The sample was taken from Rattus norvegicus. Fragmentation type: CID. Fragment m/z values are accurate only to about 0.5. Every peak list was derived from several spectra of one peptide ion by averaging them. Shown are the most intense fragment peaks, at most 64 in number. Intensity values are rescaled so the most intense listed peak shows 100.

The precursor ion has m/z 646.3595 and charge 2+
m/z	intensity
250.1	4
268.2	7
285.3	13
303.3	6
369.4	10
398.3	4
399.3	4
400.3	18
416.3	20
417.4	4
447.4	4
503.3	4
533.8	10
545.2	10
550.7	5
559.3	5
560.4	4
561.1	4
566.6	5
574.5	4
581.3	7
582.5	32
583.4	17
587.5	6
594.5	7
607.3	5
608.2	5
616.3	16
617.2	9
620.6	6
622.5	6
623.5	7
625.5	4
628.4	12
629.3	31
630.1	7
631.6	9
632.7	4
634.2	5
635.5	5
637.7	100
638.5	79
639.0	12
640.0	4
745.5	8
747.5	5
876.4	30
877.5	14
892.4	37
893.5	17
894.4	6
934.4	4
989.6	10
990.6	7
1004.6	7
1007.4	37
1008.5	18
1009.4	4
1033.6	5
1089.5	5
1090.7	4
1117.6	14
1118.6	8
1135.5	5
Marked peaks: [(637.7, "precursor-18^2+"), (892.4, "y7"), (1007.4, "y8"), (582.5, "y9^2+"), (876.4, "b7"), (416.3, "y3"), (1008.5, "y8 iso1"), (400.3, "b3"), (893.5, "y7 iso1"), (616.3, "b5-18"), (1117.6, "b9"), (877.5, "b7 iso1"), (285.3, "b2"), (989.6, "y8-18"), (545.2, "y4"), (1118.6, "b9 iso1"), (745.5, "y6"), (268.2, "b2-17"), (1004.6, "b8"), (634.2, "b5"), (747.5, "b6"), (417.4, "y3 iso1"), (398.3, "y3-18")]
Call: KRDFSLEQLR - very high
PTMs: none
Elemental formula: C56H94N18O17
Bonds covered: 9 of 9
Source protein: Membrane-associated progesterone receptor component 2 (Pgrmc2, Q5XIU9)
Species: Rattus norvegicus
Stretches of unproven order: none